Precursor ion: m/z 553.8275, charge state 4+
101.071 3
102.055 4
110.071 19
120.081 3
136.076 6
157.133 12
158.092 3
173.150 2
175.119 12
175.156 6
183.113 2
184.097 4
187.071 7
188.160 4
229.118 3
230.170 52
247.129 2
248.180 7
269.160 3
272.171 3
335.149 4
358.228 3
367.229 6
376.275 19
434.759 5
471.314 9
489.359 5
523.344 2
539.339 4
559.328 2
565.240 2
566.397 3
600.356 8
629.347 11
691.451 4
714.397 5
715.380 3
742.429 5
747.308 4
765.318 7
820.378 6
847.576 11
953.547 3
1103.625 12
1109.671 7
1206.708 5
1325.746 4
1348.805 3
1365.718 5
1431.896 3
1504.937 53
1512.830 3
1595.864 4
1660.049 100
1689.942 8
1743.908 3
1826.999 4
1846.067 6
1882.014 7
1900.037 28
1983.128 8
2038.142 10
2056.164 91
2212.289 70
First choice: (tmt)-HYK(tmt)TDFDK(tmt)NK(tmt) (fairly confident)
Elemental formula: C90[13C]16H166N20[15N]4O26 | Calculated monoisotopic mass: 2211.2823 Da | Mass error: -0.6 ppm | Backbone bonds with an ion: 5 of 9 | From protein: Isocitrate dehydrogenase [NADP], mitochondrial (IDH2, P48735) | Taxon: Homo sapiens | Order not fixed by the main ion series: Y2-K3, T4-D5, F6-D7, K8-N9
Explained peaks:
mz,ion
110.07,H immonium
120.08,F immonium
136.08,Y immonium
230.17,cleaved tag
367.23,b1
376.28,y1
847.58,y3
1103.63,b5
1109.67,y5
1325.75,y7
1365.72,b7
1846.07,y9
2212.29,p

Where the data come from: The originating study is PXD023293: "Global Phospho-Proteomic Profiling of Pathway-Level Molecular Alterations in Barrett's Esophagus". Species sampled: Homo sapiens. Experimental condition: material: esophageal biopsy; multiplexed: Barrett's esophagus, paired adjacent normal and non-Barrett's control biopsies. enzyme=trypsin. Tandem mass spectra were obtained on Q Exactive HF-X. Fragments with a clear isotope pattern were recalculated as singly charged ions.